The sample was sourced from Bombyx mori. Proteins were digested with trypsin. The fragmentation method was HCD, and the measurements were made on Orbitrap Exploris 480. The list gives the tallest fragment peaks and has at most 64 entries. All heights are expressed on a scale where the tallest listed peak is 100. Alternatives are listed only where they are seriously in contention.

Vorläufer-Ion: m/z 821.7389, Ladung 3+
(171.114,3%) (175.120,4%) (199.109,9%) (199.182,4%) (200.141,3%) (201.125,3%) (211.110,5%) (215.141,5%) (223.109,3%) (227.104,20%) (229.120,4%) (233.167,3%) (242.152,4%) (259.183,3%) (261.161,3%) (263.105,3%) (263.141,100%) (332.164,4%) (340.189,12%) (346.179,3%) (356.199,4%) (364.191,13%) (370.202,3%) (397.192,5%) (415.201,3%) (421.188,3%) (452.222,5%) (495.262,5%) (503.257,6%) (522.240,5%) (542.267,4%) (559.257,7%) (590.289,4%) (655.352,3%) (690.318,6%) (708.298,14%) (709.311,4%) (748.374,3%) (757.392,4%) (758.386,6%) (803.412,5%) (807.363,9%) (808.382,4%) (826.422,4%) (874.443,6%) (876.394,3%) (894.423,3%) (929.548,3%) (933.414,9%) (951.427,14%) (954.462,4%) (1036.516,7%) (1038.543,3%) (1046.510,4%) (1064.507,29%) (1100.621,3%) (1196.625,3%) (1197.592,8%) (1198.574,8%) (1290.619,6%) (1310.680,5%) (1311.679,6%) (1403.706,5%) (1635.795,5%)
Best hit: [+42.0106]-AVGHDGEVSGLPEIYSWFITPF
How sure: less likely, 25%
Neutral mass: 2462.195 Da
Fragment annotation: 263.141 -> y2+, 1064.507 -> b11+, 227.104 -> PE internal, 708.298 -> b7+, 951.427 -> b10+, 364.191 -> y3+, 340.189 -> LPE internal, 807.363 -> b8+, 933.414 -> b10-H2O+, 199.109 -> TP internal, 1036.516 -> a11+, 503.257 -> PEIY internal, 1290.619 -> b13+, 215.141 -> IT internal, 1403.706 -> b14+, 522.240 -> b5+, 211.110 -> EV-H2O internal, 1635.795 -> b16-H2O+, 242.152 -> a3+, 590.289 -> PEIYS internal, 1046.510 -> b11-H2O+, 229.120 -> EV internal, 201.125 -> EV-CO internal, 233.167 -> FI-CO internal, 171.114 -> GL internal, 346.179 -> y3-H2O+, 876.394 -> b9-H2O+, 261.161 -> FI internal